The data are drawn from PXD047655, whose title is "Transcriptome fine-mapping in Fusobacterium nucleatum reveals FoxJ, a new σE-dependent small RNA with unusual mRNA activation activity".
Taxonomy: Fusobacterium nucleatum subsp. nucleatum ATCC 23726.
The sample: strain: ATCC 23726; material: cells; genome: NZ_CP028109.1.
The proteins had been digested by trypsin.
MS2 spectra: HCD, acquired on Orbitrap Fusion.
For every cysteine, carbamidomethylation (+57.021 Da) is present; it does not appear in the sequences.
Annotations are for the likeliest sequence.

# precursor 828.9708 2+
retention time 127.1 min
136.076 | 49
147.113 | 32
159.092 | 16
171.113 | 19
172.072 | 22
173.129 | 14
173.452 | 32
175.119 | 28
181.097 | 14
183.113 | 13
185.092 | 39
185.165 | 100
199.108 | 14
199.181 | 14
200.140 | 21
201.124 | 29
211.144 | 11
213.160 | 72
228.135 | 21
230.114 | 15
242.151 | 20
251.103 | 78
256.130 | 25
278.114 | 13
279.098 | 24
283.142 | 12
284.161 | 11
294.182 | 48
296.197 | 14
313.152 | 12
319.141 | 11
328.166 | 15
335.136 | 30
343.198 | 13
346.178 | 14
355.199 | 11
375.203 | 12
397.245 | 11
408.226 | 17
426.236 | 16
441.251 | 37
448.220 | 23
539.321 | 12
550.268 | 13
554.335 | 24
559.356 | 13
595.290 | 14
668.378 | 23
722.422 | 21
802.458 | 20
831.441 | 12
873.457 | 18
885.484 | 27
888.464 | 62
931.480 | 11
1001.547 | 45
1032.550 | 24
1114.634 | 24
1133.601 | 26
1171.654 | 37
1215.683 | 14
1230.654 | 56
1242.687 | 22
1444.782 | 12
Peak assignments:
185.165 a2
213.160 b2
888.464 y7
136.076 Y immonium
294.182 y2
1001.547 y8
441.251 y3
1171.654 y10
147.113 y1
335.136 GYN internal
554.335 y4
1114.634 y9
448.220 LGYN internal
668.378 y5
1242.687 y11
242.151 AGL internal
408.226 LFF internal
230.114 TAG internal
296.197 b3-H2O
343.198 TAGL internal
375.203 NLF internal
1444.782 y13
831.441 y6
397.245 b4-H2O
Ranked matches:
1) IVTTAGLLGYNLFFK (prob. 99%)
Modifications: none
Calculated mass: 1655.9287 Da
Error: -1.0 ppm
Explained intensity: 48%
Bond coverage: 12 of 14
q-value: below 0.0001
Protein: Heavy metal translocating P-type ATPase (HMPREF0397_1123, D5RD38)
Position in protein: 118-132